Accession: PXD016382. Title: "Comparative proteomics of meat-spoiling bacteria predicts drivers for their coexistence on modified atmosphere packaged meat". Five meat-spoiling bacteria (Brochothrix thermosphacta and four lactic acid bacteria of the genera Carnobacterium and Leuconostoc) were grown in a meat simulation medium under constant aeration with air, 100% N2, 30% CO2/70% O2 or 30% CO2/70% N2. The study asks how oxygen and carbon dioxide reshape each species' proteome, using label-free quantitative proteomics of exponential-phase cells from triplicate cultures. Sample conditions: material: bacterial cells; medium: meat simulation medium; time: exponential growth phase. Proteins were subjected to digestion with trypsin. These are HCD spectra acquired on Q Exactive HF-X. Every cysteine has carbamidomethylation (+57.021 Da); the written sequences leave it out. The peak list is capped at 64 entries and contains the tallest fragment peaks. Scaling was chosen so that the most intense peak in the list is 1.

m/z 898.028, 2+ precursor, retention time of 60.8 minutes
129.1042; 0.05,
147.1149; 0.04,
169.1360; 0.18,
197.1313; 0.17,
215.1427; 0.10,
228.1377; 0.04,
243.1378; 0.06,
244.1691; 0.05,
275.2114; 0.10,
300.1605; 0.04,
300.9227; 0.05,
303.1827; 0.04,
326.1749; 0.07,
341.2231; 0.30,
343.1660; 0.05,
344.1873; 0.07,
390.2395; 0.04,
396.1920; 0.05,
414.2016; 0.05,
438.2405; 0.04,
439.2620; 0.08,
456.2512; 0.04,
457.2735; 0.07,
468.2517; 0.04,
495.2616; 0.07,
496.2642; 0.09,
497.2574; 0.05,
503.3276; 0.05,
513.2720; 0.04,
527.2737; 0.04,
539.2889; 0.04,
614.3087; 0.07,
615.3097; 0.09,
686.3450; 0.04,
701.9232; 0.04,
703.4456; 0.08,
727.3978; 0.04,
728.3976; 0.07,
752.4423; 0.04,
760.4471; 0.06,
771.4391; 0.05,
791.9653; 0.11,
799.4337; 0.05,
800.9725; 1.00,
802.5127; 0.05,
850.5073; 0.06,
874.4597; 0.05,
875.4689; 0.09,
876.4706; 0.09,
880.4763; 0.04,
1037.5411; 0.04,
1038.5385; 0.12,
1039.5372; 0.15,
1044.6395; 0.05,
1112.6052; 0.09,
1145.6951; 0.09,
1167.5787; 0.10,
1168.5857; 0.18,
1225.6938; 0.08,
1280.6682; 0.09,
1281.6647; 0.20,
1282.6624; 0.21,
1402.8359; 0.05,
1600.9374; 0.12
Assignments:
147.11 y1
244.17 y2
341.22 y3
771.44 y7
1112.61 y10
1225.69 y11
243.14 b2
344.19 b3
457.27 b4
129.10 y1-H2O
326.17 b3-H2O
439.26 b4-H2O
215.14 a2
Best match: EITLLLNNLSETLPPK (prob. 99%)
Formula: C81H139N19O26
Intensity explained: 19%
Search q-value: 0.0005
Measured neutral mass: 1794.041 Da
Residues the ladder does not order: E1-I2, N7-L9, S10-L13
Probably co-isolated: EGLNVLEYFISSHGAR/2 at m/z 896.47, with b3 300.16, y3 303.18, b4 414.20, b5 513.27, y5 527.27, y6 614.31, y7 727.40, y8 874.46